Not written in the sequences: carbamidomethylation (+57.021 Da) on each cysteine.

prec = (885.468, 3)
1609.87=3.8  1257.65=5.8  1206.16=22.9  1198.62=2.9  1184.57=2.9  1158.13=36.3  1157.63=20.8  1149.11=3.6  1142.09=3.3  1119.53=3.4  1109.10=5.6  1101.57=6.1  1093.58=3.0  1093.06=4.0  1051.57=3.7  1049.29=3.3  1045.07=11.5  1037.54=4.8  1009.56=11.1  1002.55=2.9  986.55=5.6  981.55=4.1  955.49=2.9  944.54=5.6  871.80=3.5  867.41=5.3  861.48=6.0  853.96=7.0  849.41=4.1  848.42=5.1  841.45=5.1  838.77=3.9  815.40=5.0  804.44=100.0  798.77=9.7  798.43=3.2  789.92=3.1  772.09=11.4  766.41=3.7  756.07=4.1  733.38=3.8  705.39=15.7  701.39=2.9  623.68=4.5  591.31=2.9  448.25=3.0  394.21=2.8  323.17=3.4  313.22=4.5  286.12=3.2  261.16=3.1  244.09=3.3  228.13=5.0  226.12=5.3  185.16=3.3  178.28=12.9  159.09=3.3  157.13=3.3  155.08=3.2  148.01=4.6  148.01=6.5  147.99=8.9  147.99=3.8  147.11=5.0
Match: (carb)-AEPPQAMNALMRLNQLKPGLQYK
Probability: 35%
Neutral mass: 2653.382 Da
Annotation: 147.11 [y1 +K] | 705.39 [y6] | 1009.56 [y17(2+)] | 1045.07 [y18(2+) +A] | 1157.63 [y20(2+) +PQ] | 772.09 [y20(3+)] | 1206.16 [y21(2+) +P] | 804.44 [y21(3+)] | 244.09 [b2 +(carb)-AE] | 591.31 [y5-NH3] | 1149.11 [y20-NH3(2+)] | 323.17 [internal-PPQ] | 394.21 [internal-PPQA] | 1158.13 [y20(2+) 13C]

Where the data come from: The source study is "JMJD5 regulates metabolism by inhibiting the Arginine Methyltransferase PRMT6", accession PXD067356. Species in the dataset: Homo sapiens and Mus musculus. Experimental condition: genotype: JMJD5 catalytically dead mutant. Protease for the digest: trypsin. Fragmentation: HCD; instrument: Orbitrap Fusion Lumos.